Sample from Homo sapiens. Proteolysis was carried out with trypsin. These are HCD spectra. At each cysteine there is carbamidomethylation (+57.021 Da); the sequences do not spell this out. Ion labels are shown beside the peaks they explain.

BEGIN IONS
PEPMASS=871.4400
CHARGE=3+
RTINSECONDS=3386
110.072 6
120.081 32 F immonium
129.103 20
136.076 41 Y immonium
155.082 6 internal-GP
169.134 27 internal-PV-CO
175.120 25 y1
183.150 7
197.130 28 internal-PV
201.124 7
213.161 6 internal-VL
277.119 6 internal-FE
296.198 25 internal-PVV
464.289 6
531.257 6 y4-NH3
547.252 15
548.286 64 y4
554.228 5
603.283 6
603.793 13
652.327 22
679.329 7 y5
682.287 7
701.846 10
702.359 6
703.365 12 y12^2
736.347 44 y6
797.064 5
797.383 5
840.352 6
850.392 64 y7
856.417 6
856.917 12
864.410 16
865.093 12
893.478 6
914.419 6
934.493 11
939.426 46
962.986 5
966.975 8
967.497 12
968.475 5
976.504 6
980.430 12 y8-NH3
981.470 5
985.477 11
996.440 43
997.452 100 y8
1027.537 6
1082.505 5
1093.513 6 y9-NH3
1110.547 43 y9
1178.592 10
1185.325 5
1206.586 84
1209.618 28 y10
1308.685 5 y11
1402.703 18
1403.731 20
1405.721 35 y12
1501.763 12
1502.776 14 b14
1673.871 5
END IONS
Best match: [Acetyl]-GYYEQTGVGPLPVVLFNGMPFER (90%)
Mods: acetylation on the N-terminus | Molecular formula: C122H178N28O34S | Monoisotopic mass: 2611.2781 Da | Precursor error: +7.7 ppm | Intensity explained: 55% | Backbone bonds with an ion: 10 of 22 | Species: Homo sapiens | Neutral mass: 2611.298 Da